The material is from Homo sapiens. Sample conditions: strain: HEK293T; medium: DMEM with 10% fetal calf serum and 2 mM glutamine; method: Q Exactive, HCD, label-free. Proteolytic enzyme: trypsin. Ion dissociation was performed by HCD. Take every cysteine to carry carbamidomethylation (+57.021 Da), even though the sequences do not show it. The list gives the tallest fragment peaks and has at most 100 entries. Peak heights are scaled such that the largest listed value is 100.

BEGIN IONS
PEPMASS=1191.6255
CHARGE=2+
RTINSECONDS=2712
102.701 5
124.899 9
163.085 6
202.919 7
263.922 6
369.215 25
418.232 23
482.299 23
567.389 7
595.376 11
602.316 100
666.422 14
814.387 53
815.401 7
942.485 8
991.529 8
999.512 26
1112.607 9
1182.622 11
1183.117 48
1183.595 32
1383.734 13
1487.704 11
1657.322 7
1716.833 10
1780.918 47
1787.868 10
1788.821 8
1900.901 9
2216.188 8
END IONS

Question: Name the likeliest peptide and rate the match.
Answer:
1. SPLALLAQTCSQIGKPDPSPSSK (confidence 0.99)

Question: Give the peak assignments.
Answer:
369.22 → b4
418.23 → y4
482.30 → b5
567.39 → a6
595.38 → b6
602.32 → y6
666.42 → b7
814.39 → y8
942.49 → y9
999.51 → y10
1112.61 → y11
1182.62 → precursor-18^2
1183.12 → precursor-17^2
1383.73 → b13
1487.70 → y14
1716.83 → y16
1780.92 → b17
1787.87 → y17

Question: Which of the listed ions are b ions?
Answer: b4, b5, b6, b7, b13 and b17.

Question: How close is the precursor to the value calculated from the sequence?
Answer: A theoretical m/z of 1191.6203 puts the error at +4.4 ppm.

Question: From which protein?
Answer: Zinc finger protein 503 (ZNF503, Q96F45), residues 111 to 133.